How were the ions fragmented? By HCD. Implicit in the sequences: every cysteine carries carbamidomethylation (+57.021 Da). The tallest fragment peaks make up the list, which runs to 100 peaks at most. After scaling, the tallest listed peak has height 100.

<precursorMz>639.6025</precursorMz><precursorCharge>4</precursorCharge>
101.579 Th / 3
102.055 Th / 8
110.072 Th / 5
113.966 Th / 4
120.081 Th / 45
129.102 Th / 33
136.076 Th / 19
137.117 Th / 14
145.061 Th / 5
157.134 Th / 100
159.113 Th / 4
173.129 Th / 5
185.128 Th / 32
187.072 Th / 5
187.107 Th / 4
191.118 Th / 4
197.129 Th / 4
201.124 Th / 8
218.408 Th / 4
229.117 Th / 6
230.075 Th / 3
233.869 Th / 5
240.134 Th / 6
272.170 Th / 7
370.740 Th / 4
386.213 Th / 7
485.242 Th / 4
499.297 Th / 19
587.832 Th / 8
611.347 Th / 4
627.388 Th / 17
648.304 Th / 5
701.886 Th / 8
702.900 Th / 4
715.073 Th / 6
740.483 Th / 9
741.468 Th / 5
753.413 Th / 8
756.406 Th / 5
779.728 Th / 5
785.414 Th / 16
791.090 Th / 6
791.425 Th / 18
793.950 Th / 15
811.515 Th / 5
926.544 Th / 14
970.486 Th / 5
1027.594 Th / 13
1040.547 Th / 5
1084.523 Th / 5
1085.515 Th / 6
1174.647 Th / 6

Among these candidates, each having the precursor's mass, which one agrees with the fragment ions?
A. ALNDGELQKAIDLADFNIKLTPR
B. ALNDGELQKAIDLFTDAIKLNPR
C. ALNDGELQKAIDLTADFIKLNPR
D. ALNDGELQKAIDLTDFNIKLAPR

B = ALNDGELQKAIDLFTDAIKLNPR. Matched b and y ion counts: 8 for A, 16 for B, 13 for C and 9 for D.

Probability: 99%
Interpreted peaks: a2 = 157.134, F immonium = 120.081, b2 = 185.128, y4 = 499.297, y5 = 627.388, y14^2 = 793.950, y8 = 926.544, y9 = 1027.594, y6 = 740.483, y10^2 = 587.832, E immonium = 102.055, y12^2 = 701.886, internal ID-28 = 201.124, y2 = 272.170, y3 = 386.213, internal ID = 229.117, y10 = 1174.647, y21^3 = 791.090, y7 = 811.515, b10 = 1040.547, internal GE = 187.072, y6^2 = 370.740, internal ND = 230.075